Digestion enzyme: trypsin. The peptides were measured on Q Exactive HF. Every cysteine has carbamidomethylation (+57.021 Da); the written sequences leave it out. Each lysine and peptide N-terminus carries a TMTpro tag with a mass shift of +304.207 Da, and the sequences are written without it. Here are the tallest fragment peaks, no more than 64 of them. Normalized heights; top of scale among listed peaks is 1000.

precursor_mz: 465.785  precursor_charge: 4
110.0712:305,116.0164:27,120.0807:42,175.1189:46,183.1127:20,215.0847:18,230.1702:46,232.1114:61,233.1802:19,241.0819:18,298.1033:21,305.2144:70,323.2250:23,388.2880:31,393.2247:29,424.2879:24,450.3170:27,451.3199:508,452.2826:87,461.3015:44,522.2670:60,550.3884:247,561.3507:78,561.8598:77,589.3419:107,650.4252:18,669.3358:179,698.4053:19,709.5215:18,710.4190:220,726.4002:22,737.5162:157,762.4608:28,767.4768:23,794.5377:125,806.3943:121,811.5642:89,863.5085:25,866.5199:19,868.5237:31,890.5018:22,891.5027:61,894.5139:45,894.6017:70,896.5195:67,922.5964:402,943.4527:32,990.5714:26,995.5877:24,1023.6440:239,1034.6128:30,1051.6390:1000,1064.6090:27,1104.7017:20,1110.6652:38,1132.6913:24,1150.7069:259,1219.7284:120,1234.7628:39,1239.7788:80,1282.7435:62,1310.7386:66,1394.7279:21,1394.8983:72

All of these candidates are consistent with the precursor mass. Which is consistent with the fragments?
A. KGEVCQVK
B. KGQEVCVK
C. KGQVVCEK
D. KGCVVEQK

Choose B, KGQEVCVK.

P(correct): 0.99
Fragment assignments:
451.3199 → y1
550.3884 → y2
710.4190 → y3
737.5162 → b1
794.5377 → b2
922.5964 → b3
1051.6390 → b4
1150.7069 → b5
1310.7386 → b6
1034.6128 → b4-NH3
1132.6913 → b5-H2O
709.5215 → a1
894.6017 → a3
1023.6440 → a4
1282.7435 → a6
305.2144 → tag ion